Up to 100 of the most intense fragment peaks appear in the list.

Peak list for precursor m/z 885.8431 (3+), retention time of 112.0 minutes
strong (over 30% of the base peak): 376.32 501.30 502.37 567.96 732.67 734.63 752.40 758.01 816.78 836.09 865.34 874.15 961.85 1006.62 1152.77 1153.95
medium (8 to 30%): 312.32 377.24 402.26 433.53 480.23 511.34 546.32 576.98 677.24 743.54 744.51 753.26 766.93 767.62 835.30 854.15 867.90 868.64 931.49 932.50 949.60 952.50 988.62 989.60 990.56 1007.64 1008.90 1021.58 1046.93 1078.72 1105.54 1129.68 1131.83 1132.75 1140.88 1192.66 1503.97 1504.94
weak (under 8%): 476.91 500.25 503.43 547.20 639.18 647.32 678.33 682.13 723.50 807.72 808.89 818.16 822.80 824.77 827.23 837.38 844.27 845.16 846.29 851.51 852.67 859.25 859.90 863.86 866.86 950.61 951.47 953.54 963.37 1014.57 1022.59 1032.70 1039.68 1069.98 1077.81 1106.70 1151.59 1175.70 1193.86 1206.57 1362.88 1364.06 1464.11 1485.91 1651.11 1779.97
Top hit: [TMT6plex]-TAVPPGLSSLPLTSVGNTGMK[Acetyl]K[TMT6plex]
Confidence: 0.99
Modified residues: a TMT 6/10/11-plex tag on the N-terminus, acetylation on K21 and a TMT 6/10/11-plex tag on K22
Molecular formula: C112[13C]8H205N27[15N]2O35S
Mass error: -0.3 ppm
Explained intensity: 70%
Bond coverage: 15 of 21
Stretches of unproven order: T1-A2, P4-L7, P11-L12
Peak annotations: [(376.32, "y1"), (546.32, "y2"), (677.24, "y3"), (734.63, "y4"), (835.30, "y5"), (949.60, "y6"), (1006.62, "y7"), (1105.54, "y8"), (1192.66, "y9"), (1503.97, "y12"), (402.26, "b2"), (501.30, "b3"), (865.34, "b7"), (433.53, "b7^2"), (1039.68, "b9"), (1152.77, "b10"), (576.98, "b10^2"), (1362.88, "b12"), (682.13, "b12^2"), (732.67, "b13^2"), (854.15, "b16^2"), (961.85, "b18^2"), (1140.88, "b21^2"), (931.49, "y6-H2O"), (932.50, "y6-NH3"), (988.62, "y7-H2O"), (989.60, "y7-NH3"), (1175.70, "y9-NH3"), (1485.91, "y12-H2O"), (743.54, "y12-H2O^2"), (1021.58, "b9-H2O"), (723.50, "b13-H2O^2"), (766.93, "b14-H2O^2"), (816.78, "b15-H2O^2"), (845.16, "b16-H2O^2"), (1131.83, "b21-H2O^2"), (752.40, "b6 or y12^2"), (952.50, "b8 or y16^2"), (377.24, "y1 iso1"), (502.37, "b3 iso1"), (547.20, "y2 iso1"), (950.61, "y6 iso1"), (990.56, "y7-NH3 iso1"), (1007.64, "y7 iso1"), (1022.59, "b9-H2O iso1"), (1106.70, "y8 iso1"), (1153.95, "b10 iso1"), (1193.86, "y9 iso1"), (1364.06, "b12 iso1"), (1504.94, "y12 iso1")]

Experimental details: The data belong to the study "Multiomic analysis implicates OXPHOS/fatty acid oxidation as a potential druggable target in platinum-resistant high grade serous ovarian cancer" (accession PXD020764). Material from Homo sapiens was analysed. Experimental condition: material: cells; health: high grade serous ovarian cancer; extract: acetyl-lysine peptide enrichment (acetylome); multiplexed conditions: cell line pairs (platinum-sensitive and resistant), carboplatin 8 h, 24 h or vehicle, plus bridge channel. The protease used was trypsin. The instrument was Orbitrap Fusion, and the fragmentation method was CID. Fragment tolerance: 0.5 m/z.